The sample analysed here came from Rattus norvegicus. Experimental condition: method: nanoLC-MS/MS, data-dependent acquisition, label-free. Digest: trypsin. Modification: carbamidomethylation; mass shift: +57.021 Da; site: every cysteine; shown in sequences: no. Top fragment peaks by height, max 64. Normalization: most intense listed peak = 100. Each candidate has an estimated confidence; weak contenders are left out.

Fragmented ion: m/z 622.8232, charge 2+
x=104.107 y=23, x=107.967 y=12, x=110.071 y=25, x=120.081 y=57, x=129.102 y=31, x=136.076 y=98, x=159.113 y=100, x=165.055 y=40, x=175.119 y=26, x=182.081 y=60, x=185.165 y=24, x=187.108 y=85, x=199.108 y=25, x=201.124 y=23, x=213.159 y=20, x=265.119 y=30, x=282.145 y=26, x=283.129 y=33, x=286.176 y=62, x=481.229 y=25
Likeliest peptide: SVVLYTTPTTY
Assignment confidence: 99%
Lower-ranked matches: none
Modified residues: none
Formula: C58H89N11O19
Theoretical neutral mass: 1243.6336 Da
Protein: Beta-glucuronidase (Gusb, P06760)
Taxon: Rattus norvegicus
Observed mass: 1243.632 Da
Peptide ends: one end was not made by the enzyme
Residues whose order the peaks leave open: S1-V2, L4-T7, P8-T9
Fragment matches: 136.076 [imm Y] | 159.113 [a2] | 182.081 [y1] | 185.165 [internal-VL-CO] | 187.108 [b2] | 199.108 [internal-TP] | 213.159 [internal-VL] | 265.119 [y2-H2O] | 283.129 [y2] | 286.176 [b3] | 481.229 [y4]